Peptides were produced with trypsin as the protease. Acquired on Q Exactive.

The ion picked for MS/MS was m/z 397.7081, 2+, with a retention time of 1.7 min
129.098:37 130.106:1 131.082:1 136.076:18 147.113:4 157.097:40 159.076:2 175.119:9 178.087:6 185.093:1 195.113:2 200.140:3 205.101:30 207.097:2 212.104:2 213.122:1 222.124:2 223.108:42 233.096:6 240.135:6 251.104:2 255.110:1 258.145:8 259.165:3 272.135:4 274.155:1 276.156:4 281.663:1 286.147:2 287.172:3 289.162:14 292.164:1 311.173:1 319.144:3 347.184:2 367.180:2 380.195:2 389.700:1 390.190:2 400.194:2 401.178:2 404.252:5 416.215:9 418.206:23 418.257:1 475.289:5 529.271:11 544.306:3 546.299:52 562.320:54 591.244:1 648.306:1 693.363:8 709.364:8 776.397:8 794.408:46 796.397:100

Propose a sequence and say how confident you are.
- TMSAKEK (0.99)

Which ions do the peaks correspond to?
  147.113 y1
  205.101 a2
  233.096 b2
  258.145 y2-H2O
  276.156 y2
  281.663 y5²⁺
  287.172 int. SAK
  347.184 y6²⁺
  404.252 y3
  416.215 int. SAKE
  475.289 y4
  544.306 y5-H2O
  562.320 y5
  648.306 b6
  693.363 y6
  794.408 precursor

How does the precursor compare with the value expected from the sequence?
+1.6 ppm, based on a calculated m/z of 397.7075.